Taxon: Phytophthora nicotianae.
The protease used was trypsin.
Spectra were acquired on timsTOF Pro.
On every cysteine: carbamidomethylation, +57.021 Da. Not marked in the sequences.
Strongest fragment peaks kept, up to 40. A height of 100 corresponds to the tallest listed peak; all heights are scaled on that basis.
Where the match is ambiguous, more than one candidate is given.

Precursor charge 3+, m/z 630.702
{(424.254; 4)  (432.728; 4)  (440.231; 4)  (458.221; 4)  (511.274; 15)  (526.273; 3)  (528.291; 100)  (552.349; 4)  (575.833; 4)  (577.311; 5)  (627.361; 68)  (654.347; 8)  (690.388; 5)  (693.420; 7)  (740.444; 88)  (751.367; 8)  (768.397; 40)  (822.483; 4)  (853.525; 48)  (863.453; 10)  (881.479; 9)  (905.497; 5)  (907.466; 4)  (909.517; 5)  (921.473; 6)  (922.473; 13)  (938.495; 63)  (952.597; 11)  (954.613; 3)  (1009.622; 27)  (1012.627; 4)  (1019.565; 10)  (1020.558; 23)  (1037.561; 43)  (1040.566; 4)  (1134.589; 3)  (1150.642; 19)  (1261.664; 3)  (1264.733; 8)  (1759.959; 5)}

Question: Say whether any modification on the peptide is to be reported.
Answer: No modifications to list.

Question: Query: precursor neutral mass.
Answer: The calculation (m/z − 1.00728) × 3 returns 1889.084 Da.

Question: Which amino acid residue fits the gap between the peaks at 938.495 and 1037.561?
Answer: Here the gap is 99.066, a match for valine (V) with its residue mass of 99.068.

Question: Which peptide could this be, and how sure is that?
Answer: LQDTPVNIGVLIVPQQR (near certain)

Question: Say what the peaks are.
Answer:
int(PVNI)	424.25
b4	458.22
y4	528.29
y5	627.36
b6	654.35
y6	740.44
b7-NH3	751.37
b7	768.40
y7	853.53
b8-H2O	863.45
b8	881.48
b9-NH3	921.47
b9	938.50
y8	952.60
y9	1009.62
b10-H2O	1019.57
b10	1037.56
b11	1150.64
y16-NH3	1759.96

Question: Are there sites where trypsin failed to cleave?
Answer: Count: 0.

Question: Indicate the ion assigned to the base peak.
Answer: The ion y4 accounts for m/z 528.291: the last 4 residues (PQQR), charge 1+.

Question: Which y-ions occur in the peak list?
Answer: y4, y5, y6, y7, y8 and y9.